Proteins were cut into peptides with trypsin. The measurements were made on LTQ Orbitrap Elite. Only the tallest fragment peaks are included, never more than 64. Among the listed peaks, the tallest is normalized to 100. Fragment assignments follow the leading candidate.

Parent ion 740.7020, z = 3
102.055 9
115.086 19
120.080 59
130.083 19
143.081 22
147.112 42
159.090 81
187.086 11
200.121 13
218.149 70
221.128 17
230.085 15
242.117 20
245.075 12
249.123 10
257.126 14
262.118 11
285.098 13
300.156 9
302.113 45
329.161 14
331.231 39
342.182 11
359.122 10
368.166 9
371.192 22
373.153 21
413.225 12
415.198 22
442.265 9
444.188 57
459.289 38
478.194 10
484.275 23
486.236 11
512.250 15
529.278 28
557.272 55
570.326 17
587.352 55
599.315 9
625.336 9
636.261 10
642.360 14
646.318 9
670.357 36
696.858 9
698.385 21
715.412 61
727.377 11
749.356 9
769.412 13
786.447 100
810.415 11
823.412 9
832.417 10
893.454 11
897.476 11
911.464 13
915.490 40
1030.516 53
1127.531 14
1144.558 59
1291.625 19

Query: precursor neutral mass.
2219.084 Da, calculated as (m/z − 1.00728) × 3.

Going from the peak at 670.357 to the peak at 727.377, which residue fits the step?
Spacing 57.020 -> glycine (G), residue mass 57.021.

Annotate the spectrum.
147.112 y1 +K | 218.149 y2 +A | 331.231 y3 +L | 459.289 y4 +Q | 587.352 y5 +Q | 715.412 y6 +Q | 786.447 y7 +A | 915.490 y8 +E | 1030.516 y9 +D | 1144.558 y10 +N | 1291.625 y11 +F | 646.318 y11++ | 832.417 y15++ | 143.081 b2 +AA | 329.161 b3 +W | 444.188 b4 +D | 557.272 b5 +L | 670.357 b6 +L | 727.377 b7 +G | 442.265 y4-NH3 | 570.326 y5-NH3 | 698.385 y6-NH3 | 897.476 y8-H2O | 1127.531 y10-NH3 | 823.412 y15-H2O++ | 810.415 b8-H2O | 911.464 b9-H2O | 115.086 a2 | 529.278 a5 | 642.360 a6 | 221.128 int TF-CO | 245.075 int DE | 249.123 int TF | 257.126 int QQ | 262.118 int FN | 302.113 int WD | 359.122 int NDE | 373.153 int AWD | 415.198 int WDL | 478.194 int TFND | 486.236 int AWDL | 102.055 immonium E | 120.080 immonium F | 159.090 immonium W

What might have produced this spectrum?
AAWDLLGTTFNDEAQQQLAK
ID confidence: firm

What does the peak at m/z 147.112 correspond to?
m/z 147.112, ion y1, the last residue (K), charge 1+.